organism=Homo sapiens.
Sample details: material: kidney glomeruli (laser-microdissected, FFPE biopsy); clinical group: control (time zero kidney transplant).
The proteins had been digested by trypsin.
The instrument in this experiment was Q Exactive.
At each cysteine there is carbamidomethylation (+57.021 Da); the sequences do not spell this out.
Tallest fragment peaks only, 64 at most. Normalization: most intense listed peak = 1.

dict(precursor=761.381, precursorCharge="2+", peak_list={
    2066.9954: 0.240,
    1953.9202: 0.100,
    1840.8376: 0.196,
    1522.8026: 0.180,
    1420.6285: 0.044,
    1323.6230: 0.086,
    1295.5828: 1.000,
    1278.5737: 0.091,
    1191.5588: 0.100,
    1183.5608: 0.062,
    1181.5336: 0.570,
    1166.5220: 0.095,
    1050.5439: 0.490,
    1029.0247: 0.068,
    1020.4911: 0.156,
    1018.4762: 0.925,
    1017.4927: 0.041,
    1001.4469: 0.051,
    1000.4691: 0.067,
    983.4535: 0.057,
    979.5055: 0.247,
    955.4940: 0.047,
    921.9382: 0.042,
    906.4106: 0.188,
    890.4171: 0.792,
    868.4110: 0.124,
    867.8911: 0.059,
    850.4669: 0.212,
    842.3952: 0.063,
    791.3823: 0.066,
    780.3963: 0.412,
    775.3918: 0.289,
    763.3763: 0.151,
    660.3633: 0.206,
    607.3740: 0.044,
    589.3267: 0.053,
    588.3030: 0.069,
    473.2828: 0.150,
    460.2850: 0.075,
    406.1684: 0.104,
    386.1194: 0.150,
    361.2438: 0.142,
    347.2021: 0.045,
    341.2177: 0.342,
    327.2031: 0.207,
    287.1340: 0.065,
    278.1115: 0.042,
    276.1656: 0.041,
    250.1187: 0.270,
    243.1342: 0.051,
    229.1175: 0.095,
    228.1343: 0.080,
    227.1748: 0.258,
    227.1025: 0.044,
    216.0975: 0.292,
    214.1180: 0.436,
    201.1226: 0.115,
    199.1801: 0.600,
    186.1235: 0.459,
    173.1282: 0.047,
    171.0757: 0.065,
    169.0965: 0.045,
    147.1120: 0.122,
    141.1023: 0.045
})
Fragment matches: 276.1656 y2; 347.2021 y3; 460.2850 y4; 589.3267 y5; 660.3633 y6; 775.3918 y7; 890.4171 y8; 1018.4762 y9; 1181.5336 y10; 1295.5828 y11; 227.1748 b2; 341.2177 b3; 1000.4691 y9-H2O; 1001.4469 y9-NH3; 199.1801 a2; 228.1343 IN internal; 243.1342 EL internal; 250.1187 NY-CO internal; 278.1115 NY internal; 406.1684 NYQ internal
Shortlist:
- LINYQDDAELATR: 99%
Monoisotopic mass: 1520.7471 Da
Bond coverage: 10 of 12
Termini: one end was not made by the enzyme
Stretches of unproven order: T12-R13